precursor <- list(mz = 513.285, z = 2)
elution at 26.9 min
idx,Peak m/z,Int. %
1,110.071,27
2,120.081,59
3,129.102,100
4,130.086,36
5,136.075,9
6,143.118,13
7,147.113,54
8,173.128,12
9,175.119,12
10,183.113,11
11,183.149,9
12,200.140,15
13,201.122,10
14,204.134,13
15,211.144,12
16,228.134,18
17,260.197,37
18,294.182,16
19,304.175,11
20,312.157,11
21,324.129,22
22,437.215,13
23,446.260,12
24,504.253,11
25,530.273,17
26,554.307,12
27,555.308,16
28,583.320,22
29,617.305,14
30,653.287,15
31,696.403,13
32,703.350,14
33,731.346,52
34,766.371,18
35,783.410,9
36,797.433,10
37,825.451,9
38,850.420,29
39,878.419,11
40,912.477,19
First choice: LSELHADLK
Match confidence: very high, 99%
Modified residues: none | Explained intensity: 52% | Backbone bonds with an ion: 7 of 8 | Organism: Equus caballus | Precursor neutral mass: 1024.555 Da
Peak labels:
147.113,y1 +K
260.197,y2 +L
446.260,y4 +AD
583.320,y5 +H
696.403,y6 +L
825.451,y7 +E
912.477,y8 +S
201.122,b2 +LS
766.371,b7
129.102,y1-H2O
130.086,y1-NH3
183.113,b2-H2O
312.157,b3-H2O
173.128,a2
324.129,int(HAD)
437.215,int(LHAD)
110.071,imm. H
Looks chimeric with: RFPESNFK (2+), giving y2 294.182, b2 304.175, b4 530.273, b5 617.305, b6 731.346, b7 878.419

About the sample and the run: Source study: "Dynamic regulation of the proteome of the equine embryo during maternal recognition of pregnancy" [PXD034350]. Organism of origin: Equus caballus. enzyme=trypsin. Precursors were fragmented using HCD; instrument: Q Exactive HF.